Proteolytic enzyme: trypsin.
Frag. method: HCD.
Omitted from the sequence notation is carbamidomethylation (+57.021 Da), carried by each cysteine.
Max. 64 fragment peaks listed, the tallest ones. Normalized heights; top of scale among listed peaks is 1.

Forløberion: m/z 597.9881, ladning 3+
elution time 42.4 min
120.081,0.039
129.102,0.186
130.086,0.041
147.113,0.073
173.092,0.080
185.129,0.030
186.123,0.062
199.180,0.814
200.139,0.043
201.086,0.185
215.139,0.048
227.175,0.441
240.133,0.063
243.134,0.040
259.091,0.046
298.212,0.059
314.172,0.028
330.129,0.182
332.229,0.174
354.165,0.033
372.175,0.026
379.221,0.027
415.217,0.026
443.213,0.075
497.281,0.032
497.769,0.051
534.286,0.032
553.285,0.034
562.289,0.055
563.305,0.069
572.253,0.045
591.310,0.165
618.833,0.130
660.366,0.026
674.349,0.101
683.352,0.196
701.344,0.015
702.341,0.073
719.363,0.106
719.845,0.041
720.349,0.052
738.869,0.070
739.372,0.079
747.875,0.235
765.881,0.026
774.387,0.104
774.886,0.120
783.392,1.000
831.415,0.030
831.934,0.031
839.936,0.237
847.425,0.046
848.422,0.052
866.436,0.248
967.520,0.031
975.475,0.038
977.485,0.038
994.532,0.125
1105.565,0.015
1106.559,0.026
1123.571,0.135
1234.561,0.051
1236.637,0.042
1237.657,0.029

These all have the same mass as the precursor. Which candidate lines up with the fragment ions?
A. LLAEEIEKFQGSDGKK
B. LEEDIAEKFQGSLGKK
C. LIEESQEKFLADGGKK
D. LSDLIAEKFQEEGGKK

LLAEEIEKFQGSDGKK, choice A. Count the b and y ions that match: 17 for A, 5 for B, 5 for C and 3 for D.

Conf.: almost certain
Ions assigned: 120.081 = imm. F, 129.102 = y1-H2O, 130.086 = y1-NH3, 147.113 = y1, 173.092 = internal-AE-CO, 185.129 = internal-LA, 186.123 = internal-GK, 199.180 = a2, 201.086 = internal-AE, 215.139 = internal-EI-CO, 227.175 = b2, 243.134 = internal-EI, 259.091 = internal-EE, 298.212 = b3, 314.172 = internal-LAE, 330.129 = internal-AEE, 332.229 = y3, 354.165 = internal-EEI-H2O, 372.175 = internal-EEI, 443.213 = internal-LAEE, 497.769 = y9++, 534.286 = y5, 553.285 = y10-H2O++, 562.289 = y10++, 591.310 = y6, 618.833 = y11++, 674.349 = y12-H2O++, 683.352 = y12++, 702.341 = y7-NH3, 719.363 = y7, 738.869 = y13-H2O++, 739.372 = y13-H2O++ isotope, 747.875 = y13++, 774.387 = y14-H2O++, 774.886 = y14-NH3++, 783.392 = y14++, 831.415 = y15-NH3++, 839.936 = y15++, 848.422 = y8-H2O, 866.436 = y8, 994.532 = y9, 1105.565 = y10-H2O, 1123.571 = y10